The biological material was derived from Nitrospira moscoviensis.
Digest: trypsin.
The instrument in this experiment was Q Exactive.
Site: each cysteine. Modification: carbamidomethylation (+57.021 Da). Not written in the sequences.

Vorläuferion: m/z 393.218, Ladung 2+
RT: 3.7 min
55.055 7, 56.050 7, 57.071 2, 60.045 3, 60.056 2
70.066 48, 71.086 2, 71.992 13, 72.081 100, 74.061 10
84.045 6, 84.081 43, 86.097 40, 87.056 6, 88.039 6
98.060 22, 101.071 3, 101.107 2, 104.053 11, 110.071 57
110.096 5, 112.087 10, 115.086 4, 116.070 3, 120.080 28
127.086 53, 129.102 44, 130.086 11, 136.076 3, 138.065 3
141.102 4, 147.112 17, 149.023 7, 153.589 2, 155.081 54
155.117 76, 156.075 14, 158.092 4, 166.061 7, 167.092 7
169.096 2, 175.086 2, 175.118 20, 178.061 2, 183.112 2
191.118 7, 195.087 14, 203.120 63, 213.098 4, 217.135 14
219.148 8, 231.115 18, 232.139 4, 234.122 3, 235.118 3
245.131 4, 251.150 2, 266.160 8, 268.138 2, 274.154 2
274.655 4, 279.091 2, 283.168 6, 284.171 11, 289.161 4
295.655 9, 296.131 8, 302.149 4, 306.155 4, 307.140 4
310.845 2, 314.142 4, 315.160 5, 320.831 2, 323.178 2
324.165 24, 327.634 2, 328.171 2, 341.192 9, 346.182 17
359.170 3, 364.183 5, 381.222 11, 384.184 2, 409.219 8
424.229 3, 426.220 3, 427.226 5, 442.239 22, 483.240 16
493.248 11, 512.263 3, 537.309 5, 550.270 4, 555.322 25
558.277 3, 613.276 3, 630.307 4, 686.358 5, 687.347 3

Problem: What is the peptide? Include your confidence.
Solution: VMITGHK, probability 99%

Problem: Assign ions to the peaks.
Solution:
72.081  immonium V
203.120  a2
110.071  immonium H
129.102  y1-H2O
84.081  immonium K-NH3
86.097  immonium L/I
555.322  y5
324.165  y3-NH3
442.239  y4
231.115  b2
147.112  y1
104.053  immonium M
284.171  y2
130.086  y1-NH3
74.061  immonium T
341.192  y3
409.219  int. ITGH
266.160  y2-H2O
686.358  y6
537.309  y5-H2O
424.229  y4-H2O
101.107  immonium K

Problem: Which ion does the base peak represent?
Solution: What appears at m/z 72.081 is immonium V, namely the immonium ion of valine.

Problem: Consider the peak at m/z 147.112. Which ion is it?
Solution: Assignment for m/z 147.112: y1, i.e. the last residue (K), charge 1+.

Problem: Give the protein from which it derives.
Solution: NAD-dependent epimerase/dehydratase (NITMOv2_3409, A0A0K2GFS2), residues 3 to 9.